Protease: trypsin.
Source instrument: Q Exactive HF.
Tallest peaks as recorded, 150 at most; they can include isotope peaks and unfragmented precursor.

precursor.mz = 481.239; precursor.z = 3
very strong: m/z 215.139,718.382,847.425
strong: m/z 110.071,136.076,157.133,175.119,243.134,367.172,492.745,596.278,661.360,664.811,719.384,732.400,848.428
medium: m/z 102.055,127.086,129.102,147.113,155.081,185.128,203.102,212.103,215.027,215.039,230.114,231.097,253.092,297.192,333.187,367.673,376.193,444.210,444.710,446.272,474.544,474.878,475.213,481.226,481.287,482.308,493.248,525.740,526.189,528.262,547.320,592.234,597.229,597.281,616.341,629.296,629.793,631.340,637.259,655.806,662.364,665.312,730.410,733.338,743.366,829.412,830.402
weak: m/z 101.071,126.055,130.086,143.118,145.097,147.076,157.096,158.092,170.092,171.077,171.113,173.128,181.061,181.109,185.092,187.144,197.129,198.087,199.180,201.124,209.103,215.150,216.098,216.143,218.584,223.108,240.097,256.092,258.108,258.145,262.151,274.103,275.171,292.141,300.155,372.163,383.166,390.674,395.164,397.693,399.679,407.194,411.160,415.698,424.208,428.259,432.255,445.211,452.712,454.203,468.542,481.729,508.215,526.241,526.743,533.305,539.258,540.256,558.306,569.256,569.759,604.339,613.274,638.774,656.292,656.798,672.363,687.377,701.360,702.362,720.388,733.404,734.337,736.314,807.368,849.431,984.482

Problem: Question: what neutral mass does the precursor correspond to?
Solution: 1440.695 Da; that is (m/z − 1.00728) times 3.

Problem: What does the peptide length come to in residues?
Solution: 15 amino acid residues.

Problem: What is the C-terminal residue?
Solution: Arginine, written R.

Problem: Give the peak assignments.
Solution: 175.119: y1 +R; 262.151: y2 +S; 333.187: y3 +A; 432.255: y4 +V; 533.305: y5 +T; 604.339: y6 +A; 661.360: y7 +G; 732.400: y8 +A; 847.425: y9 +D; 984.482: y10 +H; 492.745: y10(2+); 528.262: y11(2+) +A; 629.296: y13(2+) +SD; 664.811: y14(2+) +A; 185.128: b2 +IA; 158.092: y1-NH3; 829.412: y9-H2O; 830.402: y9-NH3; 415.698: y9-NH3(2+); 655.806: y14-H2O(2+); 656.292: y14-NH3(2+); 157.133: a2; 212.103: internal-GAT-H2O; 230.114: internal-GAT; 256.092: internal-ASD-H2O; 258.145: internal-VAS; 274.103: internal-ASD; 395.164: internal-AHDA; 411.160: internal-SDAH; 110.071: Imm-H; 493.248: y10(2+) iso1; 629.793: y13(2+) iso1; 656.798: y14-NH3(2+) iso1; 662.364: y7 iso1; 665.312: y14(2+) iso1; 733.404: y8 iso1; 848.428: y9 iso1; 849.431: y9 iso2

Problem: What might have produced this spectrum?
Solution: IASDAHDAGATVASR
Confidence in the match: high, 99%
Looks chimeric with: IEGNTGTIR [z=2] - 243.134: b2; 300.155: b3; 446.272: y4; 547.320: y5; 718.382: y7